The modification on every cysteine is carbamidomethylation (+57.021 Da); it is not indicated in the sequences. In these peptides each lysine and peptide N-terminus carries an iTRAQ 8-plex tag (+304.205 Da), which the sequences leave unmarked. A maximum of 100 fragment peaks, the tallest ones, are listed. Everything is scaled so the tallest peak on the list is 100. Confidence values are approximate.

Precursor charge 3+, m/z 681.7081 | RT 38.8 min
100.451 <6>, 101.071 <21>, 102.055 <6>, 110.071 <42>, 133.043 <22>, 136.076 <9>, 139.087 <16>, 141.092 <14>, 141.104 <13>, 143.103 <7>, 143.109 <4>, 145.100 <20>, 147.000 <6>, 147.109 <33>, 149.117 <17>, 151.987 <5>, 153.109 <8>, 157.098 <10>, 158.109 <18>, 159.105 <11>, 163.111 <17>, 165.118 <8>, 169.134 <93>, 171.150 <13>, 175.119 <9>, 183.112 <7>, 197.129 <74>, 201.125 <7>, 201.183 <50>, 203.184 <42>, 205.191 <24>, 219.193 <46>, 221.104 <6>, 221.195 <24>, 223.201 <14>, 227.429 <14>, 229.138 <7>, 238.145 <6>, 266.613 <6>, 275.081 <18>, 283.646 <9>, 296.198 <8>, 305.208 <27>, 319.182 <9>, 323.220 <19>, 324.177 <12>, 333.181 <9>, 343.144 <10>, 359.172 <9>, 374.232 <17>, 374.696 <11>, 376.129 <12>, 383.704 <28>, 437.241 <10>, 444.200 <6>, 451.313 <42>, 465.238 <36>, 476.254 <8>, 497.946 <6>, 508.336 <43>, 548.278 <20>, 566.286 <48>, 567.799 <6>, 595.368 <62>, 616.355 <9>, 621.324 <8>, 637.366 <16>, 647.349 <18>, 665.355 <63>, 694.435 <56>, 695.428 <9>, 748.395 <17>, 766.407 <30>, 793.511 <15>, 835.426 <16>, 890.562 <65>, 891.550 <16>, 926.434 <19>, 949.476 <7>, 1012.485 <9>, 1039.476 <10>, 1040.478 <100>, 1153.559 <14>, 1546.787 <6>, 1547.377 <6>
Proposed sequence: CTVTCNIPVVSGK
P(correct): 0.99
Calculated monoisotopic mass: 2042.1114 Da
Protein: Fibrinogen beta chain (FGB, A0A452ENA3)
Protein's organism: Capra hircus
Precursor neutral mass: 2042.102 Da
Specificity: one end was not made by the enzyme
Order not shown by the fragments: none
Peak annotations: 1040.478 = b6; 890.562 = y6; 665.355 = b3; 595.368 = y3; 694.435 = y4; 566.286 = b2; 508.336 = y2; 451.313 = y1; 465.238 = b1; 766.407 = b4; 305.208 = whole tag; 133.043 = immonium C(cam); 548.278 = b2-H2O; 926.434 = b5; 647.349 = b3-H2O; 748.395 = b4-H2O; 637.366 = a3; 793.511 = y5; 1153.559 = b7; 376.129 = int. TCN; 437.241 = a1; 1012.485 = a6; 296.198 = int. PVV

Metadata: The sample was taken from Capra hircus. Sample conditions: strain: Anhui white goat; material: ovary; itraq mix: prepubertal and pubertal ovaries. Enzyme: trypsin. Instrument for these spectra: Q Exactive HF.